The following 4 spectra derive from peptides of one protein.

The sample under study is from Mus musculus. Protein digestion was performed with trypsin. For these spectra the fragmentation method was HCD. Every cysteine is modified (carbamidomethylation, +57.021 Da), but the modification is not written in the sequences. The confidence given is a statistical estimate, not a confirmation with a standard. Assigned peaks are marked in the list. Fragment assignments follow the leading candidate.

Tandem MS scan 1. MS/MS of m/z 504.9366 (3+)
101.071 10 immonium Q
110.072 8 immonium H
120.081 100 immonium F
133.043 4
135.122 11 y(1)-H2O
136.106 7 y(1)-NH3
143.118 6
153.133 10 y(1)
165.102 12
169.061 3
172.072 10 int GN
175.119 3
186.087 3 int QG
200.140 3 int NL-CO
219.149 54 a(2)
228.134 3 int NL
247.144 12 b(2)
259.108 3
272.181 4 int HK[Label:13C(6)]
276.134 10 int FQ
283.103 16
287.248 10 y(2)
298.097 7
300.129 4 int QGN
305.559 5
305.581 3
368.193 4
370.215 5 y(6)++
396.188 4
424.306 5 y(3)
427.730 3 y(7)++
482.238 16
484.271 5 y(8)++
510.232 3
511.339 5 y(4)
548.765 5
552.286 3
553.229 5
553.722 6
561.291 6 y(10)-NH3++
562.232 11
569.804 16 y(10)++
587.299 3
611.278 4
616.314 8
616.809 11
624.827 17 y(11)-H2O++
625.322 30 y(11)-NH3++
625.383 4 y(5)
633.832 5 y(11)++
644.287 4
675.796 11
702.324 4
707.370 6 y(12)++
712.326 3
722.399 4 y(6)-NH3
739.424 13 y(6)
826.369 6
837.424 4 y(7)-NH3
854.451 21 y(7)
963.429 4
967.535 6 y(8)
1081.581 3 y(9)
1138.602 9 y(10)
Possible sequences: {"VFQGNLDNNSHK[Label:13C(6)]K[Label:13C(6)]": "99%"}

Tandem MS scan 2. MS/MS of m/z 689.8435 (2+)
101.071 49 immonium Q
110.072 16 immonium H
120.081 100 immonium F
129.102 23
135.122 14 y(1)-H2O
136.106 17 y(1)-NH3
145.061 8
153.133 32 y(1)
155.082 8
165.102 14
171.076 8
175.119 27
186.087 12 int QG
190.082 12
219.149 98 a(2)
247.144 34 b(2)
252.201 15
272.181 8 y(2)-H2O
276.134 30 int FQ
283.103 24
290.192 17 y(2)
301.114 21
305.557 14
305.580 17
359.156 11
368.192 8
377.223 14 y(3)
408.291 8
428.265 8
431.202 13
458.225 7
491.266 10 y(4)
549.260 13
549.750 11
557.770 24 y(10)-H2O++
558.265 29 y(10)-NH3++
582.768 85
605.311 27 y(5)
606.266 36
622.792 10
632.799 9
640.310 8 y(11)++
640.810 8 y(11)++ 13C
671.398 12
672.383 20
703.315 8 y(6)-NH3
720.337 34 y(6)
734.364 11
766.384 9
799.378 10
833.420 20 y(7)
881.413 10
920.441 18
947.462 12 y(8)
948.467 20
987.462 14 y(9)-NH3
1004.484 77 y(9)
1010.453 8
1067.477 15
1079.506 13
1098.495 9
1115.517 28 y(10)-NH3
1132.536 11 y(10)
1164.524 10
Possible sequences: {"VFQGNLDNNSHK[Label:13C(6)]": "99%"}

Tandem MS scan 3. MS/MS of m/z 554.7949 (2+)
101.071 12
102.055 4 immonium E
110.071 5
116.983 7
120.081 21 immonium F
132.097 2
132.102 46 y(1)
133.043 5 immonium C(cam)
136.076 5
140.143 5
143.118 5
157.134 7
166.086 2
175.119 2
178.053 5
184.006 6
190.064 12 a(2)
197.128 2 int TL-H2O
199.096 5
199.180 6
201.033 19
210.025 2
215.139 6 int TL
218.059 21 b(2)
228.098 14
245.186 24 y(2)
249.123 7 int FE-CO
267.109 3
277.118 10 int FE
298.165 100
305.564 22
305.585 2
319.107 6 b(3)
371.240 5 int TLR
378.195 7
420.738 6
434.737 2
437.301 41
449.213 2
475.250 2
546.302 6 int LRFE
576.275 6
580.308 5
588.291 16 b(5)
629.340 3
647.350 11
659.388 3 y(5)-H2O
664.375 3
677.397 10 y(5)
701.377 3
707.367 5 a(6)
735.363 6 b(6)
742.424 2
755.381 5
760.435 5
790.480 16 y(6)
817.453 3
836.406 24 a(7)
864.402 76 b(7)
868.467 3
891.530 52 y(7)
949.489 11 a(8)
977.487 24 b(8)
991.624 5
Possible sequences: {"GCTLRFELL": "99%"}

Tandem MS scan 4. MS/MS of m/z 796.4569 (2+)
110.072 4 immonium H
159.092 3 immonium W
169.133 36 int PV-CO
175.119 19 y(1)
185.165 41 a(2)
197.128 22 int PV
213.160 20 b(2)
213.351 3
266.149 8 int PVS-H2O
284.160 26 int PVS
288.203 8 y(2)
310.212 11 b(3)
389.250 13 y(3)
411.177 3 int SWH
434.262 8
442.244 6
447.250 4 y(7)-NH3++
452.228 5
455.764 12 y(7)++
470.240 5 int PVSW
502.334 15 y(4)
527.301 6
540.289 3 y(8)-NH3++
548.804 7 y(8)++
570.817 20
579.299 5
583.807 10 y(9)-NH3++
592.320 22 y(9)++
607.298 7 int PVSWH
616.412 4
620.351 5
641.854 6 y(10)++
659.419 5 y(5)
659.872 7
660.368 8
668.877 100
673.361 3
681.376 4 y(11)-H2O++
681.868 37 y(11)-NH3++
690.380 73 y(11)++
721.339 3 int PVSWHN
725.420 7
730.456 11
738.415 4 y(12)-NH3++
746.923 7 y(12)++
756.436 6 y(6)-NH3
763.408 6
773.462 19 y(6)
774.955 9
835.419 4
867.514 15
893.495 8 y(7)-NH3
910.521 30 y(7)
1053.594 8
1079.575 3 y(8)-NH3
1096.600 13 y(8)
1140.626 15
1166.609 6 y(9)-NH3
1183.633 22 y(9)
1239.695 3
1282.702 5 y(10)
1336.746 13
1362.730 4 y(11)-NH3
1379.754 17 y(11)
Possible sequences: {"VLPVSWHNR[Deamidated]ITLR": "90%"}

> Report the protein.
Lactadherin (Mfge8, P21956).

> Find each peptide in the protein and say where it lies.
GCTLRFELL (293-301), VFQGNLDNNSHK (419-430), VFQGNLDNNSHKK (419-431), VLPVSWHNRITLR (445-457).

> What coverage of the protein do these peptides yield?
35 of 463 residues (8%).